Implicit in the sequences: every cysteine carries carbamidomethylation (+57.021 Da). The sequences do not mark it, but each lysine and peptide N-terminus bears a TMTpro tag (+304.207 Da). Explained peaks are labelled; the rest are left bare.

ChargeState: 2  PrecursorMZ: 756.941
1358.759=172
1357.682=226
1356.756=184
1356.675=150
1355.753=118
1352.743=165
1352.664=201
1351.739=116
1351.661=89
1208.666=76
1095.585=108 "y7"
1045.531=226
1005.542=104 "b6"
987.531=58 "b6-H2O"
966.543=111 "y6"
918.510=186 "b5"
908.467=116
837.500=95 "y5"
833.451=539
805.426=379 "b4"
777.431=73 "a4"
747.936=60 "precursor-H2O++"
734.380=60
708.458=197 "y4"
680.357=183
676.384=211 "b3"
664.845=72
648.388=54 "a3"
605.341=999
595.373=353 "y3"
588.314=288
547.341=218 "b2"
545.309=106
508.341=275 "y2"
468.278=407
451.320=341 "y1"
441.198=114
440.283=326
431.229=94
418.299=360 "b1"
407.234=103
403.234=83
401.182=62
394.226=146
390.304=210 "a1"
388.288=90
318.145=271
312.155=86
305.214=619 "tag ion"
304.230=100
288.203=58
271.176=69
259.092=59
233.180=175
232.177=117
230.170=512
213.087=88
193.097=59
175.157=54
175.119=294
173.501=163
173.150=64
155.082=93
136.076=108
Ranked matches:
  LEEELSGK	confident
Molecular formula: C54[13C]14H115N11[15N]4O22
Monoisotopic mass: 1511.8692 Da
Bond coverage: 7 of 7
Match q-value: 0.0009
Order not fixed by the main ion series: none

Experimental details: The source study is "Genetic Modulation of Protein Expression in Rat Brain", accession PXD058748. Sample organism: Rattus norvegicus. Conditions of this sample: material: whole brain. Protein cleavage by trypsin. These are HCD spectra acquired on Orbitrap Fusion.